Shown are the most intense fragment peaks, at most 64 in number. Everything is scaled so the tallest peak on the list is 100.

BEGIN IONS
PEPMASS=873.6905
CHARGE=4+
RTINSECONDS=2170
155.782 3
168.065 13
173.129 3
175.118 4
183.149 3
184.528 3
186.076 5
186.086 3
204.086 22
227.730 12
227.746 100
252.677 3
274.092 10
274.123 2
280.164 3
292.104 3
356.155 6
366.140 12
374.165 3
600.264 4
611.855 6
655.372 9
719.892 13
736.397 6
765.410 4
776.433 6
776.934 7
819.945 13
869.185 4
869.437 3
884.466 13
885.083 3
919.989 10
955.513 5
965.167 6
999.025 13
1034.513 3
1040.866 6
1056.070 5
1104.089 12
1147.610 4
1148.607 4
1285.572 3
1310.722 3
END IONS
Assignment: ANSTPEPSQQSASPLSAAESLESPGSNRPVVAGLR
How sure: 90%
Other candidates: -
Modifications: none
Chemical formula: C145H239N45O55
Monoisotopic mass: 3490.7288 Da
Error: +1.2 ppm
Bonds covered: 15 of 34
Precursor neutral mass: 3490.733 Da
Explained peaks: 175.118 is y1 | 186.086 is b2 | 356.155 is b4-H2O | 374.165 is b4 | 600.264 is b6 | 611.855 is y12²⁺ | 655.372 is y13²⁺ | 719.892 is y14²⁺ | 736.397 is y22³⁺ | 765.410 is y23³⁺ | 776.433 is y15²⁺ | 776.934 is y15²⁺+i | 819.945 is y16²⁺ | 869.185 is prec-H2O⁴⁺ | 869.437 is prec-NH3⁴⁺ | 884.466 is y17²⁺ | 919.989 is y18²⁺ | 955.513 is y19²⁺ | 999.025 is y20²⁺ | 1104.089 is y22²⁺ | 1147.610 is y23²⁺ | 1285.572 is b13

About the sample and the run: For digestion, trypsin was used. Spectra were acquired by HCD fragmentation.